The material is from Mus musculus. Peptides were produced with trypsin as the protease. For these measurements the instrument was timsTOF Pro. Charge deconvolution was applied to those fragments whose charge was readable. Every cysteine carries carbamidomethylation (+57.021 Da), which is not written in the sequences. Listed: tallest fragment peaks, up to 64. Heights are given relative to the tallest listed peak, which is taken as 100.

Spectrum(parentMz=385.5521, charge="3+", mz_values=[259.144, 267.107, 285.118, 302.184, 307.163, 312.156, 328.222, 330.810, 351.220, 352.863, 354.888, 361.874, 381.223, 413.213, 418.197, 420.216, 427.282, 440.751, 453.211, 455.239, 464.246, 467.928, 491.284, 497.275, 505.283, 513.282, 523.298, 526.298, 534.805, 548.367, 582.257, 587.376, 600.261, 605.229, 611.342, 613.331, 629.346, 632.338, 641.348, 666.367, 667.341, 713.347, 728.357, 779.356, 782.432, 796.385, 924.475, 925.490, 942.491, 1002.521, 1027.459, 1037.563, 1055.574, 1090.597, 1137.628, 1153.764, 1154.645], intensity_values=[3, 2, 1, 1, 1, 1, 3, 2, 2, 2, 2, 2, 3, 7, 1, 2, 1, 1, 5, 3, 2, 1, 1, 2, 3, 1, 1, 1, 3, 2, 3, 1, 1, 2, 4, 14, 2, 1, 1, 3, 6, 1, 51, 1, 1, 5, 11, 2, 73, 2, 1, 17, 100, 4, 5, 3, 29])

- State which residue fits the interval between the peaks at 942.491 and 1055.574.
  A gap of 113.083 fits leucine or isoleucine (L/I), residue mass 113.084.

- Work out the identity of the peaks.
  y3 +HEK	413.213
y4 +L	526.298
y5 +S	613.331
y6 +D	728.357
y7 +K[hydroxyisobutyryl]	942.491
y8 +L	1055.574
b5	629.346
y7-H2O	924.475
y8-H2O	1037.563
b5-H2O	611.342
p	1154.645
HE internal	267.107
LK[hydroxyisobutyryl] internal	328.222
DSLH internal	453.211

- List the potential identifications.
  1. VLK[hydroxyisobutyryl]DSLHEK | probable, 90%

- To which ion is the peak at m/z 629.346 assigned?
  It is b5 at m/z 629.346: the first 5 residues (VLKDS), charge 1+.